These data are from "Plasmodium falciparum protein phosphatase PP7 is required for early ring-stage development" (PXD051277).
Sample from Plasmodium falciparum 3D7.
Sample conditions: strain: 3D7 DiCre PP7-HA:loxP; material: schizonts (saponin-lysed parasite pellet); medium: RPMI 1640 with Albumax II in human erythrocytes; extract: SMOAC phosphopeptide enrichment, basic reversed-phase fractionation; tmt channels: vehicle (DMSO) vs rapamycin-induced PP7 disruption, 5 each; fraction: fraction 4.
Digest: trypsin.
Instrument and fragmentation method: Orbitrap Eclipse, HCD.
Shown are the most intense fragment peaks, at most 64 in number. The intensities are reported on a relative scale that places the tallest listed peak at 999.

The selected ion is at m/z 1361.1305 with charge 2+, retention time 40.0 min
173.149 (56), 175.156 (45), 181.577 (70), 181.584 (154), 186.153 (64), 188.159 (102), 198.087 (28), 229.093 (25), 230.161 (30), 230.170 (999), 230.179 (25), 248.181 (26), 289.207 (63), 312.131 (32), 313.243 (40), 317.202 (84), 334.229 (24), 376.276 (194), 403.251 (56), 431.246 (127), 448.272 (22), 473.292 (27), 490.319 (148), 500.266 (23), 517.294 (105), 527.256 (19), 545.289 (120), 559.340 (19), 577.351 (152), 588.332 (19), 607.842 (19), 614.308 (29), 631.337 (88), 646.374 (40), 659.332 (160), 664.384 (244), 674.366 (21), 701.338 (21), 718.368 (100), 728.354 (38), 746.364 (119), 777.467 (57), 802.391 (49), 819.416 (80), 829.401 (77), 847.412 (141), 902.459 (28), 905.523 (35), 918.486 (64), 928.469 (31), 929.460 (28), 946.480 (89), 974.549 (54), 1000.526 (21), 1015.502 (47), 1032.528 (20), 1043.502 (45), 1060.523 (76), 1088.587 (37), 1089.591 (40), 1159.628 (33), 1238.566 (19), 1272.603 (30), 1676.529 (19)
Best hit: [+229.1629]-SNNNSTVNM[+15.9949]EQANS[+79.9663]QISSNK[+229.1629]
Reliability: near certain, 99%
Formula: C99[13C]8H180N31[15N]2O45PS; Precursor mass error: -0.5 ppm; Explained intensity: 79%; Bond coverage: 14 of 19; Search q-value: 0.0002; Protein match: Uncharacterized protein (PF3D7_0526800, Q8I3J7); Position in protein: 331-350; Precursor neutral mass: 2720.246 Da; Order taken from the database: M9-S14
Peak assignments: {"229.093": "int. NN", "230.170": "cleaved tag", "289.207": "a1", "317.202": "b1", "376.276": "y1", "403.251": "a2", "431.246": "b2", "473.292": "y2-NH3", "490.319": "y2", "517.294": "a3", "545.289": "b3", "559.340": "y3-H2O", "577.351": "y3", "631.337": "a4", "646.374": "y4-H2O", "659.332": "b4", "664.384": "y4", "718.368": "a5", "728.354": "b5-H2O", "746.364": "b5", "777.467": "y5", "819.416": "a6", "829.401": "b6-H2O", "847.412": "b6", "905.523": "y6", "918.486": "a7", "928.469": "b7-H2O", "929.460": "b7-NH3", "946.480": "b7", "974.549": "y7-H3PO4", "1032.528": "a8", "1043.502": "b8-NH3", "1060.523": "b8", "1088.587": "y8-H3PO4", "1089.591": "y8-H3PO4 iso1", "1159.628": "y9-H3PO4", "1272.603": "b10-CH4SO"}